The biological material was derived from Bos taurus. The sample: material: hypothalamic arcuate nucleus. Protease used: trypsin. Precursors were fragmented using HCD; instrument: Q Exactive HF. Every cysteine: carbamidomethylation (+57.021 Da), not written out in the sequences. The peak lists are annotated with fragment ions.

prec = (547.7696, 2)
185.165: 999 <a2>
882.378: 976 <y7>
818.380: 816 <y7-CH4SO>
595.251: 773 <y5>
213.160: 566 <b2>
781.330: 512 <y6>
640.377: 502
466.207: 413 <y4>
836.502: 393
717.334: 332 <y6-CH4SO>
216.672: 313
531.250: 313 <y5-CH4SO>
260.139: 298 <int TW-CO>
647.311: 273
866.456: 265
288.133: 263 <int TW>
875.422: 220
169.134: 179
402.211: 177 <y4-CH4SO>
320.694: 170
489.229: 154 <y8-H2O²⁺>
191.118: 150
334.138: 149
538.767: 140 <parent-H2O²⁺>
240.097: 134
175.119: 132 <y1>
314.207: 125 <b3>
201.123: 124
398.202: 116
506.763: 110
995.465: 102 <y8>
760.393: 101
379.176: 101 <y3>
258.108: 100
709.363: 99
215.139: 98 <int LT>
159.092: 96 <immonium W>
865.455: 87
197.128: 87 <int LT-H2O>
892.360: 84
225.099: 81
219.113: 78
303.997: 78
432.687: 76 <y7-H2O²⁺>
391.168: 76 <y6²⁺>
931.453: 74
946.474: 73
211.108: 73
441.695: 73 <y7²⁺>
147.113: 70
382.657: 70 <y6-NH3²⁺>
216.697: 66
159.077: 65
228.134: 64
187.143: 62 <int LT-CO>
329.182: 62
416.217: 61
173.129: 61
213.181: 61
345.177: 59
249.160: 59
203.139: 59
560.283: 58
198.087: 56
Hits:
1. VLTWESGM(ox)R: 0.99
Modifications: oxidation on M8; Elemental formula: C47H75N13O15S; Theoretical neutral mass: 1093.5226 Da; Mass error: +1.8 ppm; Intensity explained: 62%
Apparently also in the isolation window: FADLSEAANR, charge 2, m/z 547.27; its peaks: 219.11 = b2, 334.14 = b3, 560.28 = y5, 647.31 = y6, 760.39 = y7, 875.42 = y8